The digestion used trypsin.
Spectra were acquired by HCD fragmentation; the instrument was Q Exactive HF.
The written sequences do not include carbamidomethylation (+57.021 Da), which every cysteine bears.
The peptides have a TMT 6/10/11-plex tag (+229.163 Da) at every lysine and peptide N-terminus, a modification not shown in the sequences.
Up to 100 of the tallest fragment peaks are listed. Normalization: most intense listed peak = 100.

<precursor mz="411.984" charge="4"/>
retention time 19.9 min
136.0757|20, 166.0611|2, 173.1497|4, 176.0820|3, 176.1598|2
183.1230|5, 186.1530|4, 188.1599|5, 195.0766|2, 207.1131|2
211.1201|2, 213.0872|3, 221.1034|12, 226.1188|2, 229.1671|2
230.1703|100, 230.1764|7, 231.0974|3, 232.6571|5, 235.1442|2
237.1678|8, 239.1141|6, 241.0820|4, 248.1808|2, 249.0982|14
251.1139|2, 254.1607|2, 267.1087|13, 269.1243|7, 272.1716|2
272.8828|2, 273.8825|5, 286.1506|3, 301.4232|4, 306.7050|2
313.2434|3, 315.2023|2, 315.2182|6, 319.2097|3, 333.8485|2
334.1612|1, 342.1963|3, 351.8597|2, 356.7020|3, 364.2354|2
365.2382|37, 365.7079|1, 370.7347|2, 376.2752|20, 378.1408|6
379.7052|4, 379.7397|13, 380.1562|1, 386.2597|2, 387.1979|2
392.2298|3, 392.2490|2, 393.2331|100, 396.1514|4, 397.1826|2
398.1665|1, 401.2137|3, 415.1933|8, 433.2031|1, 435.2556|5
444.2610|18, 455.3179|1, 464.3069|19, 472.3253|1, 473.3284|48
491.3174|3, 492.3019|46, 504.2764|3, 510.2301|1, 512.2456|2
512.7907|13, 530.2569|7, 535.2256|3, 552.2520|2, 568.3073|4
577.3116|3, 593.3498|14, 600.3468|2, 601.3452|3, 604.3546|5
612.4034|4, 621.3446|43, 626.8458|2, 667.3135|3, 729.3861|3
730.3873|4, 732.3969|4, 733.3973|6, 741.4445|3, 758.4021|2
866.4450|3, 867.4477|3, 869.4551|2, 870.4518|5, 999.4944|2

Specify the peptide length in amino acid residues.
A total of 9 residues.

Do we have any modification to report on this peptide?
No, none.

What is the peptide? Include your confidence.
YVEHEERPK (99%)

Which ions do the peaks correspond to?
immonium Y 136.0757 | whole tag 230.1703 | y2 2+ 237.1678 | int EH-CO 239.1141 | int EH-H2O 249.0982 | int RP 254.1607 | int EH 267.1087 | int ER 286.1506 | y3-NH3 2+ 306.7050 | y3 2+ 315.2182 | y6 3+ 342.1963 | a1 365.2382 | y4-H2O 2+ 370.7347 | y1 376.2752 | int EHE-H2O 378.1408 | b4 2+ 379.7052 | y4 2+ 379.7397 | b1 393.2331 | int EHE 396.1514 | int EER-H2O 397.1826 | int EER 415.1933 | y5-H2O 2+ 435.2556 | y5 2+ 444.2610 | y2-H2O 455.3179 | a2 464.3069 | y2 473.3284 | b2 492.3019 | y6-NH3 2+ 504.2764 | int EERP 512.2456 | y6 2+ 512.7907 | int HEER 552.2520 | y7-H2O 2+ 568.3073 | y7 2+ 577.3116 | a3 593.3498 | y3-NH3 612.4034 | b3 621.3446 | y8 2+ 626.8458 | y4-NH3 741.4445 | b4 758.4021